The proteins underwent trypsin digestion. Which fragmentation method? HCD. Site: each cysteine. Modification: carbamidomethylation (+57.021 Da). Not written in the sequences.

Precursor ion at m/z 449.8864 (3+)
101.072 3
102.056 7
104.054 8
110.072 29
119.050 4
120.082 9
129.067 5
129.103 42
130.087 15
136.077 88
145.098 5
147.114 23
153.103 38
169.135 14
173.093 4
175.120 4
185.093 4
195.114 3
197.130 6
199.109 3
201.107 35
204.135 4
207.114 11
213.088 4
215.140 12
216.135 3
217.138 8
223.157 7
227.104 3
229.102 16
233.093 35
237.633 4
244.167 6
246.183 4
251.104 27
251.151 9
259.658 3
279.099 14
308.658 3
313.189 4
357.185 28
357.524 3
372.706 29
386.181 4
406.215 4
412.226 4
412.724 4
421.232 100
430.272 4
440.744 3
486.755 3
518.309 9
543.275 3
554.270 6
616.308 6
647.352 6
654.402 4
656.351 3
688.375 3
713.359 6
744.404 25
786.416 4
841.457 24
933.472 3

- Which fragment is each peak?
  y1 +K 147.114, y4 +SQR 518.309, y4 2+ 259.658, y5 +E 647.352, y6 +P 744.404, y6 2+ 372.706, y7 +P 841.457, y7 2+ 421.232, y8 2+ +M 486.755, b2 +YD 279.099, y1-H2O 129.103, y1-NH3 130.087, y7-H2O 2+ 412.226, a2 251.104, int DP-CO 185.093, int PP 195.114, int PE-CO 199.109, int PM-CO 201.107, int DP 213.088, int PE 227.104, int PM 229.102, Q immonium 101.072, E immonium 102.056, M immonium 104.054, Y immonium 136.077

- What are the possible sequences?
  1) YDPMPPESQRK (0.99)

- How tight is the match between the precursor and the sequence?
  The calculated m/z is 449.8836, so the error is +6.3 ppm.